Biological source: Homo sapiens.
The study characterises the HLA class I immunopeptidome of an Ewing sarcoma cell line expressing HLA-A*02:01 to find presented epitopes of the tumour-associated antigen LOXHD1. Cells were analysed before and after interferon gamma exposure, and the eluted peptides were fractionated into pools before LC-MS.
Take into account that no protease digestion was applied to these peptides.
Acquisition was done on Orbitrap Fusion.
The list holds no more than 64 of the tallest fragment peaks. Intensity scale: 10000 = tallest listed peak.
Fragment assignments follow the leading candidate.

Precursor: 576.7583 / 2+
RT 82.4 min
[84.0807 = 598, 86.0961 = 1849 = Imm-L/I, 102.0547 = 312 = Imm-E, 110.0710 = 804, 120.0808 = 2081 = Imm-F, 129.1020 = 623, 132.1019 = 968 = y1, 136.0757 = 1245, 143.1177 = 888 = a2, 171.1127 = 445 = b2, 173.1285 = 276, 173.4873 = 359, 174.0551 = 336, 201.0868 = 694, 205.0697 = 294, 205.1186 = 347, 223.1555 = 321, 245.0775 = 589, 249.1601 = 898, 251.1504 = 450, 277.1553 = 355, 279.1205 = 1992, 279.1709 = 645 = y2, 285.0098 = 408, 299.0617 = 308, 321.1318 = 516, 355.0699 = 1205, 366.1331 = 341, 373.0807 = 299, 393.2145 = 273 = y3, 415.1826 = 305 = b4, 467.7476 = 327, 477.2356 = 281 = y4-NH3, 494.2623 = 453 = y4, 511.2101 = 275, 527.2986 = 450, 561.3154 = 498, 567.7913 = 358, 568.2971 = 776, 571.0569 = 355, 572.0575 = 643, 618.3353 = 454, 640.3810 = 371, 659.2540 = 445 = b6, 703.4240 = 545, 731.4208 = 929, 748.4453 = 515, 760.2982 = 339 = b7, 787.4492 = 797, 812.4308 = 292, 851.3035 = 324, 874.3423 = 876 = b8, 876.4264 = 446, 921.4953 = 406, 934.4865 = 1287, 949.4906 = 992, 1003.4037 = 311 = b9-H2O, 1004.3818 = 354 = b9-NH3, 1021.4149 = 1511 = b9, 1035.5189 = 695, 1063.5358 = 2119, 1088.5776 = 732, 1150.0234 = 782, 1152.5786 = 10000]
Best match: GLDEDETNFL, confident, 99%
Elemental formula: C49H73N11O21 | Error: +3.3 ppm | Share of listed intensity explained: 24% | Bonds covered: 6 of 9 | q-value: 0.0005 | Protein: PSME3-interacting protein (PSME3IP1, Q9GZU8) | Order not fixed by the main ion series: G1-L2, D3-E4, D5-E6
Likely interfering peptide: YLLHIFM(ox)EA, 2+, precursor 576.79. Ions: b2 277.1553, y3 366.1331, b4 527.2986, b5 640.3810, b6 787.4492, y7 876.4264, b7 934.4865, b8 1063.5358